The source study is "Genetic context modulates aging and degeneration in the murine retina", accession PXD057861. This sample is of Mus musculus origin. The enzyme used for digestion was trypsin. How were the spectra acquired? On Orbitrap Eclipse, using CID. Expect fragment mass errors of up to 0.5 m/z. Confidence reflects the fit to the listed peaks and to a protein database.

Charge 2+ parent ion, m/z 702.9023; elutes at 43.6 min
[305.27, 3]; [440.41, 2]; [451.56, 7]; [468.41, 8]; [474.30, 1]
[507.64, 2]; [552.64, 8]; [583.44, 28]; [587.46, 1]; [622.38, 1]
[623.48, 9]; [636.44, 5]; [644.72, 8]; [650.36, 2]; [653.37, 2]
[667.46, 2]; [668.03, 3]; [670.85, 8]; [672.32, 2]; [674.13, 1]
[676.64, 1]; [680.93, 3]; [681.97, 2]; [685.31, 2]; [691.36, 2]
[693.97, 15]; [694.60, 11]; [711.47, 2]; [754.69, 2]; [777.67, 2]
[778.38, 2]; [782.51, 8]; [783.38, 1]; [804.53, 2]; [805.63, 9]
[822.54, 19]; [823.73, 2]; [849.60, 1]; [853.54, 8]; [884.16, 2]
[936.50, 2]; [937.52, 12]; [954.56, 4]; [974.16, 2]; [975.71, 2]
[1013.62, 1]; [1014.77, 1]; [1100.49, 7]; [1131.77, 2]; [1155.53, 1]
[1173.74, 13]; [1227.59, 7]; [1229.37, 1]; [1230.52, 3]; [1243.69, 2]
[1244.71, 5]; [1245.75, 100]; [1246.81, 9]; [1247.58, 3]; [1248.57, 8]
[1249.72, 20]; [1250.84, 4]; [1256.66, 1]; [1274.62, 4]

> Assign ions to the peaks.
451.56 -> y1+ +K[+304.2071], 552.64 -> y2+ +T, 623.48 -> y3+ +A, 822.54 -> y5+ +QA, 468.41 -> b1+ +[+304.2071]-Y, 583.44 -> b2+ +D, 782.51 -> b4+ +QA, 853.54 -> b5+ +A, 954.56 -> b6+ +T, 804.53 -> y5-H2O+, 805.63 -> y5-NH3+, 440.41 -> a1+, 937.52 -> y6+ or b6-NH3+, 693.97 -> precursor-H2O++, 783.38 -> b4+ iso1, 823.73 -> y5+ iso1

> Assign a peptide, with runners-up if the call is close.
[+304.2071]-YDQAATK[+304.2071], 99%